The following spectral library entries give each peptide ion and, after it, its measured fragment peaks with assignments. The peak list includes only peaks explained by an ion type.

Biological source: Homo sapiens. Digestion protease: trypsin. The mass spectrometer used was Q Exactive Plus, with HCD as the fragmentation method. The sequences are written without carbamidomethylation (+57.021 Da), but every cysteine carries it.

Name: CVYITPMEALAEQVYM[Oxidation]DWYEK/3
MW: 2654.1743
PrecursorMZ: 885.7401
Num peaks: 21
232.112 100 a2
258.144 40 y2-H2O
260.107 71 b2
276.157 12 y2
329.146 16 int(AEQ)
358.143 40 int(PME)
423.171 65 b3
439.219 47 y3
536.258 16 b4
625.300 59 y4
637.300 49 b5
740.325 18 y5
887.364 40 y6
986.423 46 y7-CH4SO
994.454 16 b8
1050.424 70 y7
1065.474 54 b9
1149.491 34 y8
1277.576 12 y9
1406.605 14 y10
1413.634 13 y11-CH4SO
Match probability: 0.99

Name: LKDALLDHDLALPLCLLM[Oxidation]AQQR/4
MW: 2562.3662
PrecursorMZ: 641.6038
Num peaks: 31
242.187 10 b2
300.155 13 int(DAL)
303.176 15 y2
324.229 13 int(LPL)
325.155 6 y5++
371.175 20 int(PLC)
381.697 5 y6++
431.237 20 y3
484.256 5 int(LPLC)
502.274 58 y4
511.269 12 b9++
567.814 19 b10++
585.311 53 y5-CH4SO
603.331 57 b11++
623.320 11 y10++
649.307 72 y5
659.873 100 b12++
698.394 40 y6-CH4SO
708.400 34 b13++
762.392 52 y6
763.409 21 y13-NH3++
764.943 16 b14++
765.440 19 b14++ isotope
811.482 22 y7-CH4SO
844.954 15 b15++
875.481 27 y7
971.507 14 y8-CH4SO
1021.529 5 b9
1035.511 14 y8
1205.652 21 b11
1318.734 52 b12
Match probability: 0.99

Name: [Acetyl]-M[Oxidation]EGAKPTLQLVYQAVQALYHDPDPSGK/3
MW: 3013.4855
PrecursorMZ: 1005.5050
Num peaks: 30
363.168 21 int(YQA)
376.117 27 b3
388.220 100 y4
507.752 10 b9++
564.292 43 b10++
600.298 73 y6
613.822 26 b11++
715.323 11 y7
794.904 33 b14++
804.379 10 y15-H2O++
844.442 11 b15++
852.391 28 y8
984.168 12 precursor-CH4SO+++
984.505 34 precursor-CH4SO+++ isotope
1000.532 9 b18++
1014.495 13 b9
1015.466 30 y9
1056.520 10 y19-NH3++
1127.588 10 b10
1128.540 22 y10
1199.579 30 y11
1208.119 10 b21++
1220.619 22 y22++
1226.645 31 b11
1305.646 22 b23-NH3++
1314.142 12 b23++
1314.641 36 b23++ isotope
1327.630 21 y12
1426.702 25 y13
1497.737 21 y14
Match probability: 0.99

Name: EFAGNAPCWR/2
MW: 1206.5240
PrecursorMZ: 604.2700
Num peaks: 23
84.045 22 imm. E-H2O
87.056 17 imm. N
102.055 30 a1
120.081 37 imm. F
133.043 10 imm. C(cam)
158.092 6 y1-NH3
175.119 39 y1
243.109 24 int(AGN)
249.123 82 a2
259.108 16 b2-H2O
277.118 27 b2
330.144 19 b3-H2O
361.199 7 y2
521.228 12 y3
572.249 11 b6-H2O
601.253 10 y4-NH3
618.282 100 y4
689.318 35 y5
803.358 17 y6
843.351 13 y7-NH3
860.382 51 y7
914.390 6 y8-NH3
931.421 56 y8
Match probability: 0.99

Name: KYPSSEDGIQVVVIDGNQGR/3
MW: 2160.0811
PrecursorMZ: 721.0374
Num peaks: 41
157.109 6 y1-H2O
158.092 4 y1-NH3
171.113 7 int(GI)
171.149 16 int(VV-CO)
175.119 26 y1
185.165 14 int(VI-CO)
199.144 15 int(VV)
200.139 16 int(QV-CO)
201.124 15 int(ID-CO)
213.160 8 int(VI)
228.135 17 int(QV)
229.118 9 int(ID)
232.140 8 y2
242.150 6 int(IQ)
292.166 12 b2
341.218 9 int(IQV)
360.199 5 y3
474.242 7 y4
489.232 11 b9++
514.240 5 y5-NH3
516.195 5 int(PSSED)
531.264 80 y5
553.263 25 b10++
602.797 19 b11++
646.290 78 y6
652.330 5 b12++
759.375 100 y7
807.354 5 b7
841.423 5 y8-NH3
858.443 98 y8
864.372 29 b8
949.461 5 a9
957.513 43 y9
977.453 36 b9
1056.578 17 y10
1077.523 5 a10
1105.516 45 b10
1184.641 4 y11
1204.584 31 b11
1303.656 14 b12
1402.730 5 b13
Match probability: 0.99

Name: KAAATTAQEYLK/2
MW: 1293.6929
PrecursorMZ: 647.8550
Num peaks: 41
101.071 6 imm. Q
101.108 10 a1
102.055 9 imm. E
129.102 100 y1-H2O
130.086 14 y1-NH3
136.076 25 imm. Y
143.082 2 int(AA)
147.113 34 y1
155.082 2 int(AT-H2O)
173.092 3 int(AT)
182.129 4 b2-H2O
183.113 6 b2-NH3
200.139 12 b2
240.098 5 int(QE-H2O)
242.186 3 y2-H2O
253.165 3 b3-H2O
254.149 5 b3-NH3
258.110 2 int(QE)
260.196 12 y2
271.177 6 b3
314.218 3 a4
315.167 2 int(AAAT)
342.214 7 b4
423.259 7 y3
425.253 3 b5-H2O
552.306 5 y4
638.851 9 precursor-H2O++
639.346 12 precursor-NH3++
680.362 5 y5
743.405 3 b8
751.397 5 y6
852.446 9 y7
872.451 10 b9
953.495 15 y8
1007.522 2 a10
1024.532 15 y9
1035.506 9 b10
1095.569 25 y10
1148.598 6 b11
1149.582 2 y11-NH3
1166.605 23 y11
Match probability: 0.99